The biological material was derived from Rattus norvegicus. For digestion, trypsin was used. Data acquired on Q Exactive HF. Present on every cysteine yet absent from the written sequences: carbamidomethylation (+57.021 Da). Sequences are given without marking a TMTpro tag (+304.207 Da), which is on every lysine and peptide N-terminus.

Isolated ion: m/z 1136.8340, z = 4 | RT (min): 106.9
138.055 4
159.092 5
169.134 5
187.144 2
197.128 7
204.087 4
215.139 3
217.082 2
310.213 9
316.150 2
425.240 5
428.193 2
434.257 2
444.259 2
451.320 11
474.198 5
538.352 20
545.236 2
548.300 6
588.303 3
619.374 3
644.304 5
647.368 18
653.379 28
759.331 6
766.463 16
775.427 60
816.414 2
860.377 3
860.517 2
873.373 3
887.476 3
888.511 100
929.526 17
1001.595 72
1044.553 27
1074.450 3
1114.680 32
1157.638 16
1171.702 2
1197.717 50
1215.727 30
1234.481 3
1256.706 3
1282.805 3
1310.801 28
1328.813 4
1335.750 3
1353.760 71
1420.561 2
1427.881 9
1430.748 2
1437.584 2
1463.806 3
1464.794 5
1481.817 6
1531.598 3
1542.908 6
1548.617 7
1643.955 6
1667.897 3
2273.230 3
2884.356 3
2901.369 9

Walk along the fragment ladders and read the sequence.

Charge 4+ and m/z 1136.8340 put the neutral mass of the precursor at 4543.307 Da.

From the C-terminus, the y series, with water plus one proton (19.018) as its origin:
y1 451.320: +432.302 = K(+304.21)
y2 538.352: +87.032 = S
y3 653.379: +115.027 = D
y4 766.463: +113.084 = L/I
y5 929.526: +163.063 = Y
y6 1044.553: +115.027 = D
y7 1157.638: +113.085 = L/I
y8 1256.706: +99.068 = V
y9 1353.760: +97.054 = P
y10 1481.817: +128.057 = Q
y11 1667.897: +186.080 = W
y ion 2901.369: +1233.472 = a gap, left open
Gap between the last y ion and the whole peptide (MH+): 1642.95 = a gap, left open

b-ion series, N-terminus onward, starting at 1.007 (a proton):
b1 434.257: +433.250 = E with the terminal +304.21
b ion 548.300: +114.043 = a gap consistent with N, or G + G
b ion 647.368: +99.068 = V
b ion 775.427: +128.059 = Q
b ion 888.511: +113.084 = L/I
b ion 1001.595: +113.084 = L/I
b ion 1114.680: +113.085 = L/I
b ion 1215.727: +101.047 = T
b ion 1328.813: +113.086 = L/I
b ion 1427.881: +99.068 = V
b ion 1542.908: +115.027 = D
b ion 1643.955: +101.047 = T

From these steps alone: E{114.043}VQLLLTLVDT{1233.472}WQPVLDYLDSK. Leu and Ile weigh the same, so both are written L.

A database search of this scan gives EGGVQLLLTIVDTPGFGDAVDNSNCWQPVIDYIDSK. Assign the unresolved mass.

114.043 = GG (calculated 114.043)
1233.472 = PGFGDAVDNSNC(+57.02) (calculated 1233.472)
Peptide mass: 4543.308 Da (calculated).

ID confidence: almost certain
Fragment assignments: 159.092 immonium W, 169.134 internal PV-CO, 187.144 internal LT-CO, 197.128 internal PV, 215.139 internal LT, 217.082 internal DT, 310.213 internal PVI, 316.150 internal VDT, 425.240 internal PVID, 434.257 b1, 451.320 y1, 474.198 internal PGFGD, 538.352 y2, 545.236 internal PGFGDA, 548.300 b3, 588.303 internal PVIDY, 619.374 a4, 647.368 b4, 653.379 y3, 766.463 y4, 775.427 b5, 860.517 a6, 888.511 b6, 929.526 y5, 1001.595 b7, 1044.553 y6, 1114.680 b8, 1157.638 y7, 1197.717 b9-H2O, 1215.727 b9, 1256.706 y8, 1310.801 b10-H2O, 1328.813 b10, 1335.750 y9-H2O, 1353.760 y9, 1427.881 b11, 1463.806 y10-H2O, 1464.794 y10-NH3, 1481.817 y10, 1542.908 b12, 1643.955 b13, 1667.897 y11, 2884.356 y23-NH3, 2901.369 y23